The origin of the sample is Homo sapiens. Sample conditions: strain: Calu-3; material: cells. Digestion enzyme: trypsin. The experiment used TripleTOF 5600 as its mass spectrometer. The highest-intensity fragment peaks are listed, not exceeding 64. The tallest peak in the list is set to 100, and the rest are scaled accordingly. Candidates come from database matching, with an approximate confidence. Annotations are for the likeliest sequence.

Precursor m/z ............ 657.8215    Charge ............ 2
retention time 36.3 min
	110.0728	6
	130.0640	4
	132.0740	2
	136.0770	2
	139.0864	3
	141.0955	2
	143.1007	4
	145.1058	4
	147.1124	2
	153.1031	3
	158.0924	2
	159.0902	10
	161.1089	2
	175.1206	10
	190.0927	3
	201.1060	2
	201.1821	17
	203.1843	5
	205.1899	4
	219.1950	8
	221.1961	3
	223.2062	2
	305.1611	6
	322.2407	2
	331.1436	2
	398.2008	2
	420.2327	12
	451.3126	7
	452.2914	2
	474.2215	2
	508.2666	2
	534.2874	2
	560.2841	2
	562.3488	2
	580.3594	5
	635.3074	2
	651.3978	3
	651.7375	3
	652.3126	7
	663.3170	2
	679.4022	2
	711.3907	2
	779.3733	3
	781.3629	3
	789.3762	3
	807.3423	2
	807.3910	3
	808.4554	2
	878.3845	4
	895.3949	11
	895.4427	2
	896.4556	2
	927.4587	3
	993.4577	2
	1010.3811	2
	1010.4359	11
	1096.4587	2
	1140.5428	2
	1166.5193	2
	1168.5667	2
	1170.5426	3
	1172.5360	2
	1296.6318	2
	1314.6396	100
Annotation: y1 (175.12), y3 (508.27), y5 (652.31), y6 (781.36), y7 (895.39), b1 (420.23), b2 (534.29), b3 (663.32), b5 (807.39), b6 (993.46), b7 (1140.54), y1-NH3 (158.09), y2-NH3 (305.16), y7-NH3 (878.38), b5-H2O (789.38), p (1314.64), Imm-W (159.09)
Candidates, best first:
1. [iTRAQ8plex]-DNEGSWFR (high)
Modifications: an iTRAQ 8-plex tag on the N-terminus
Calculated mass: 1313.6307 Da
Cleavages seen: 6 of 7
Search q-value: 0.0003
Species: Homo sapiens
Neutral mass: 1313.628 Da